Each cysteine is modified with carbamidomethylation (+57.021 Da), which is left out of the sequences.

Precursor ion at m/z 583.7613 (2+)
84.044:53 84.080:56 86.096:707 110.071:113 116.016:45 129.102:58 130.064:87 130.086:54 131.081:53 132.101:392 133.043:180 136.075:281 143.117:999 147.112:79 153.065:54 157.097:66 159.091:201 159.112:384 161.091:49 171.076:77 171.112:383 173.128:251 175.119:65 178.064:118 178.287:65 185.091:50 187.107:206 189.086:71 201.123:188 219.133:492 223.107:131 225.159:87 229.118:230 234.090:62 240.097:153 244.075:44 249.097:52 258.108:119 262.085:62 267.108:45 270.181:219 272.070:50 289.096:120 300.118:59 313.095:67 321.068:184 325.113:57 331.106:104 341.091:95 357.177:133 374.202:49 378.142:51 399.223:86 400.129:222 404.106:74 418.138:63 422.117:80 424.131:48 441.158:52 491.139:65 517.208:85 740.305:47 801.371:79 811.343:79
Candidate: GIVEQCCTSI
Confidence: 99%
Modifications: only the fixed ones; Formula: C46H79N13O18S2; Theoretical neutral mass: 1165.5107 Da; Precursor mass error: -2.3 ppm; Explained intensity: 48%; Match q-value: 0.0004; Species: Homo sapiens; Observed mass: 1165.508 Da; Peptide ends: one end was not made by the enzyme; Order not shown by the fragments: G1-I2, Q5-T8
Assigned peaks: [(132.101, "y1"), (219.133, "y2"), (171.112, "b2"), (270.181, "b3"), (399.223, "b4"), (201.123, "y2-H2O"), (143.117, "a2"), (357.177, "internal VEQ"), (400.129, "internal EQC-H2O"), (404.106, "internal CCT-H2O"), (418.138, "internal EQC"), (422.117, "internal CCT"), (517.208, "internal VEQC"), (84.044, "immonium E-H2O"), (86.096, "immonium L/I"), (133.043, "immonium C(cam)")]

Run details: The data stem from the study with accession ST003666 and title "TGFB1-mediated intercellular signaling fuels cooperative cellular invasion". Sample organism: Homo sapiens. Conditions of this sample: material: conditioned medium; strain: follower subpopulation. Digestion: trypsin. How were the spectra acquired? On Thermo Orbitrap Fusion Lumos Tribrid, using HCD.